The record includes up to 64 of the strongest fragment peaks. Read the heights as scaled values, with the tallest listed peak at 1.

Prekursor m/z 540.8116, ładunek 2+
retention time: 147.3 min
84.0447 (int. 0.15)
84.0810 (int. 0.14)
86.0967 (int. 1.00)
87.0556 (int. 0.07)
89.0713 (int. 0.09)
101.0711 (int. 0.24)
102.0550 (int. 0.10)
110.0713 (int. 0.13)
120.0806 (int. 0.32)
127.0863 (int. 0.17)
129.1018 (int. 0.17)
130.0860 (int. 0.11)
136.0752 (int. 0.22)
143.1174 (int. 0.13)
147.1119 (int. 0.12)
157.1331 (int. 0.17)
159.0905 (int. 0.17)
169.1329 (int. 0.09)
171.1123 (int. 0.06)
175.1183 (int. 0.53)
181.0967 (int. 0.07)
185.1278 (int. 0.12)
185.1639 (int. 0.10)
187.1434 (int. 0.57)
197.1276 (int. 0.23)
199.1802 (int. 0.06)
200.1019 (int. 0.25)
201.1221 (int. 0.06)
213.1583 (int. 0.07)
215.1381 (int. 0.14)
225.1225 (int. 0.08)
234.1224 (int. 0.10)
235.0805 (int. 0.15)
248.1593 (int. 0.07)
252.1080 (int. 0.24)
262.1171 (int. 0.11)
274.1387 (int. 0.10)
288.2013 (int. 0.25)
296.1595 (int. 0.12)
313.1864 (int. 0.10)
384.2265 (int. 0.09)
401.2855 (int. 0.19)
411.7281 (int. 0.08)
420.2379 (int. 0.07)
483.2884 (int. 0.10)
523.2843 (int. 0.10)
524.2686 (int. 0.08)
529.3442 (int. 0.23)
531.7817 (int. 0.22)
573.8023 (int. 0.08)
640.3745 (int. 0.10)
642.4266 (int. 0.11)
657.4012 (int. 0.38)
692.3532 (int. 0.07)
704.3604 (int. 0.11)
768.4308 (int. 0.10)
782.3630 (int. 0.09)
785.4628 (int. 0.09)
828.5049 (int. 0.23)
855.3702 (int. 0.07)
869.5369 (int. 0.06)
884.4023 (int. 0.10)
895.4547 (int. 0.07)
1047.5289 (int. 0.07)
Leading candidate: (pyro)-QIAQQQLLR
How sure: 0.99
Other candidates: none close
Mass error: -0.1 ppm | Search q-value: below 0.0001 | Observed mass: 1079.609 Da | Order taken from the database: Q1-I2
Labelled peaks: 84.0447: a1+, 86.0967: immonium L/I, 101.0711: immonium Q, 175.1183: y1+, 197.1276: a2+, 225.1225: b2+, 288.2013: y2+, 296.1595: b3+, 313.1864: IAQ internal, 401.2855: y3+, 420.2379: y7-NH3++, 483.2884: QQLL internal, 529.3442: y4+, 640.3745: y5-NH3+, 657.4012: y5+, 768.4308: y6-NH3+, 785.4628: y6+

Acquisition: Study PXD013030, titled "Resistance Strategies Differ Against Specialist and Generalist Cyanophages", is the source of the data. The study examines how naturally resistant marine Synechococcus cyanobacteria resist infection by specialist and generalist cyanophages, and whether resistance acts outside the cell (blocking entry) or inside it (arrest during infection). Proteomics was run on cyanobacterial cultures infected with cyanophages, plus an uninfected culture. Sample details: organism: Synechococcus; treatment: cyanophage infection. Proteolysis was carried out with trypsin. Setup: Q Exactive, HCD.